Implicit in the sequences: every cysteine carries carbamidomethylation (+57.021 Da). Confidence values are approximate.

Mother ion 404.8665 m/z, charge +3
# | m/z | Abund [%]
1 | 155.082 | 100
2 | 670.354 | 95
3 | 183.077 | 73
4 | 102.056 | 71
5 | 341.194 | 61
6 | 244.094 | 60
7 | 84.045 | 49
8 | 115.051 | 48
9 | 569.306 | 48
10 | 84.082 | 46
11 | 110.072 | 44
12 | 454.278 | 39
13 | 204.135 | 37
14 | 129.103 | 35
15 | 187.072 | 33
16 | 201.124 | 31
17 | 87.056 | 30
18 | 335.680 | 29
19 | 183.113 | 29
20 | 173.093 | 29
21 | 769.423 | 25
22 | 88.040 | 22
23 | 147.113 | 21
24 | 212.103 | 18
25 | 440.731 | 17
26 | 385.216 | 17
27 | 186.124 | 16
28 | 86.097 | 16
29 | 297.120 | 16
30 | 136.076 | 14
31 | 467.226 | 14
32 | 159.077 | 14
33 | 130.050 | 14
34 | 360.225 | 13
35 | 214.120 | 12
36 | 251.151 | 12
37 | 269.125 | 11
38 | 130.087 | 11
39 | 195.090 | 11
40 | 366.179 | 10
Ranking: {"EAGGEVTDIHGK": "very strong"}
Chemical formula: C50H81N15O20; Calculated monoisotopic mass: 1211.5782 Da; Share of listed intensity explained: 86%; Cleavages seen: 7 of 11; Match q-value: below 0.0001; Protein match: 3'(2'),5'-bisphosphate nucleotidase (FUG_LOCUS187954, A0A2H3FHT7); Residues: 306-317; Protein's organism: Gibberella zeae; Precursor neutral mass: 1211.578 Da; Order not shown by the fragments: E1-E5
What each peak is:
670.354 → y6+
183.077 → b2-H2O+
102.056 → a1+
341.194 → y3+
244.094 → int(GGE)
84.045 → imm(E-H2O)
115.051 → int(GG)
569.306 → y5+
84.082 → imm(K-NH3)
110.072 → imm(H)
454.278 → y4+
204.135 → y2+
129.103 → y1-H2O+
187.072 → int(GE)
201.124 → int(VT)
87.056 → int(GG-CO)
335.680 → y6++
183.113 → int(VT-H2O)
173.093 → a2+
769.423 → y7+
88.040 → imm(D)
147.113 → y1+
440.731 → y8-H2O++
385.216 → y7++
186.124 → y2-H2O+
86.097 → imm(L/I)
297.120 → b4-H2O+
467.226 → int(TDIH)
159.077 → int(GE-CO)
251.151 → int(IH)
130.087 → y1-NH3+
195.090 → int(HG)
366.179 → int(DIH)

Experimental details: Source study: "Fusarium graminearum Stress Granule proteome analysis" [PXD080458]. The origin of the sample is Fusarium graminearum. Conditions of this sample: extract: stress granule-enriched fraction. Proteolysis was carried out with trypsin. Instrument for these spectra: Q Exactive.